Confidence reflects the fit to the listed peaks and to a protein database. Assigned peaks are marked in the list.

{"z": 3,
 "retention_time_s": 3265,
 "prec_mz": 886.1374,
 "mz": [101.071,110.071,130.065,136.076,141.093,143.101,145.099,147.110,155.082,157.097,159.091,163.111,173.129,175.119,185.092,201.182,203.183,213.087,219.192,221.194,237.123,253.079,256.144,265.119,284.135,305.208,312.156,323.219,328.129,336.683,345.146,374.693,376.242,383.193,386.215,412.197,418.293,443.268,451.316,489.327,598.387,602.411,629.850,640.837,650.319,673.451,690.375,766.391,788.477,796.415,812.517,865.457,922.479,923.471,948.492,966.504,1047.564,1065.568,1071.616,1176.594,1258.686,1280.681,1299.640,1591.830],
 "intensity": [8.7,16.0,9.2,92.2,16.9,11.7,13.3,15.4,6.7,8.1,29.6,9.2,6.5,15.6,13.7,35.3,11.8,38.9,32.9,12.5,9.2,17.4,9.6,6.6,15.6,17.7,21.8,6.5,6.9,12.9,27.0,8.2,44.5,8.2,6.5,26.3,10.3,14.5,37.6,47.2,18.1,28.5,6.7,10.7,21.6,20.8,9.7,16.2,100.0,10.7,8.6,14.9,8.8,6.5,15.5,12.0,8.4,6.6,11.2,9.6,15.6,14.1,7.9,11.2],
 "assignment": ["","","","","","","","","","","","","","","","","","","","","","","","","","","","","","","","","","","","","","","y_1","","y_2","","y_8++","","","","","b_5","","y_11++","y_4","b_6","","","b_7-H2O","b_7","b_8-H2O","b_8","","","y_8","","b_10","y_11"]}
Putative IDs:
* [iTRAQ8plex]-SSESAVTVPDVPSFDTLFK[iTRAQ8plex] plus a sodium ion in place of a proton (+21.982 Da), site not determined: 90%

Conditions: The biological source of the sample is Penaeus vannamei. Experimental condition: material: hepatopancreas; treatment: white spot syndrome virus infection; time: 12 h post infection. The peptides come from proteins digested with trypsin. The mass spectrometer used for acquisition was Q Exactive HF.